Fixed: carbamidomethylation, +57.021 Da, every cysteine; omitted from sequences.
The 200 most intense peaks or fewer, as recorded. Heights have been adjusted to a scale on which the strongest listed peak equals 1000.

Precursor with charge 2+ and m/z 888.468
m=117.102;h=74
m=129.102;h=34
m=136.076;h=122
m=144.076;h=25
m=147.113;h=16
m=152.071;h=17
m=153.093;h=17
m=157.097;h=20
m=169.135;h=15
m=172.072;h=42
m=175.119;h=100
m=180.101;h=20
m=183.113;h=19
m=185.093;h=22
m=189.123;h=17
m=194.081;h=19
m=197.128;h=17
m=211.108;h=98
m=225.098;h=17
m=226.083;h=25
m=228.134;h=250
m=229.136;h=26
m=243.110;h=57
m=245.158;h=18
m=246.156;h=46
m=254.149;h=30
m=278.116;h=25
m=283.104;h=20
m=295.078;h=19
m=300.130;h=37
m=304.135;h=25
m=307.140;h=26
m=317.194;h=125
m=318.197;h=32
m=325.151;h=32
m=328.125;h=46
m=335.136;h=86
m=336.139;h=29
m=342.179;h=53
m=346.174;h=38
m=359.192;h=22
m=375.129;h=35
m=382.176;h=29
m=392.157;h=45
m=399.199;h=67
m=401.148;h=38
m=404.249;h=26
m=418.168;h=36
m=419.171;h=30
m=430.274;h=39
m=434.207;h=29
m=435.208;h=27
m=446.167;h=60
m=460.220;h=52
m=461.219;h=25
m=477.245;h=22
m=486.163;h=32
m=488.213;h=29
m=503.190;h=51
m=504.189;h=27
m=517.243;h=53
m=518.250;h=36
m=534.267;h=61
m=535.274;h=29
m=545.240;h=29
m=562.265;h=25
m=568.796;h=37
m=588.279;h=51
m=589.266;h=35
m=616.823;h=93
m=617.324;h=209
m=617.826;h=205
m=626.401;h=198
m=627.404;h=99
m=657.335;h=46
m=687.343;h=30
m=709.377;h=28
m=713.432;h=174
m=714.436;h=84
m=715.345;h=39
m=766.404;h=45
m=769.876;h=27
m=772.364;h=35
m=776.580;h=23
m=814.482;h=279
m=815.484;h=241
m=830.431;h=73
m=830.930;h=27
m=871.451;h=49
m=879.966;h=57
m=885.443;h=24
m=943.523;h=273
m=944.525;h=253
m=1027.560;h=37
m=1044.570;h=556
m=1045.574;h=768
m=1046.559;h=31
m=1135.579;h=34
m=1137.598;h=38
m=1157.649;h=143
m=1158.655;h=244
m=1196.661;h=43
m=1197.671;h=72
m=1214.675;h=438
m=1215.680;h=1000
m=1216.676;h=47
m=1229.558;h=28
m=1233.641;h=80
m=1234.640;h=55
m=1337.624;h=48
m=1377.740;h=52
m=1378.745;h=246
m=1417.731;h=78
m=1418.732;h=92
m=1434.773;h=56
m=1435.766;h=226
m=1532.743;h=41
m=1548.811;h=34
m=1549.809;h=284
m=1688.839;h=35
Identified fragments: 175.119 -> y1 +R, 246.156 -> y2 +A, 317.194 -> y3 +A, 430.274 -> y4 +I, 626.401 -> y6 +PV, 713.432 -> y7 +S, 814.482 -> y8 +T, 943.523 -> y9 +E, 1044.570 -> y10 +T, 1157.649 -> y11 +L, 1214.675 -> y12 +G, 1377.740 -> y13 +Y, 1434.773 -> y14 +G, 1548.811 -> y15 +N, 228.134 -> b2 +VQ, 342.179 -> b3 +N, 399.199 -> b4 +G, 562.265 -> b5 +Y, 1196.661 -> y12-H2O, 1417.731 -> y14-NH3, 709.377 -> y14-NH3^2+, 830.431 -> y16-NH3^2+, 211.108 -> b2-NH3, 325.151 -> b3-NH3, 382.176 -> b4-NH3, 545.240 -> b5-NH3, 715.345 -> b7-NH3, 534.267 -> a5, 879.966 -> prec-NH3^2+, 144.076 -> internal NG-CO, 157.097 -> internal SP-CO, 169.135 -> internal PV-CO, 172.072 -> internal NG, 185.093 -> internal SP, 197.128 -> internal PV, 243.110 -> internal QN, 278.116 -> internal GYG, 300.130 -> internal QNG, 335.136 -> internal NGY, 392.157 -> internal NGYG, 136.076 -> Y immonium, 229.136 -> b2 isotope, 318.197 -> y3 isotope, 336.139 -> internal NGY isotope, 535.274 -> a5 isotope, 627.404 -> y6 isotope, 714.436 -> y7 isotope, 815.484 -> y8 isotope, 830.930 -> y16-NH3^2+ isotope, 944.525 -> y9 isotope, 1418.732 -> y14-NH3 isotope
Peptide matches:
1) VQNGYGLTETSPVIAAR (very high)
Modifications: none
Formula: C77H126N22O26
Matched intensity: 48%
Bond coverage: 14 of 16
Source protein: Acyl-activating enzyme 16 (KIW84_071919, A0A9D4ZWQ7)
Residues whose order the peaks leave open: V1-Q2, P12-V13

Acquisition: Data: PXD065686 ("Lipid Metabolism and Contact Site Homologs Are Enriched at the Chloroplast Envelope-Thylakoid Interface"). Organism of origin: Lathyrus oleraceus. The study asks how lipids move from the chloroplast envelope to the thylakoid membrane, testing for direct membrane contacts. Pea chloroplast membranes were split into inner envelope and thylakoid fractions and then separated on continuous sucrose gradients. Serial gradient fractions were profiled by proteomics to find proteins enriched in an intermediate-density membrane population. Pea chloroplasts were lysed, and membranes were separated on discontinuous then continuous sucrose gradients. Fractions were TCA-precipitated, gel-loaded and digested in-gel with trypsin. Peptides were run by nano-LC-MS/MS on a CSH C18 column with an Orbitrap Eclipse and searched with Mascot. Sample conditions: material: chloroplast membrane fraction; extract: sucrose gradient membrane fraction, in-gel tryptic digest. The protease here was trypsin. Spectra from Orbitrap Eclipse.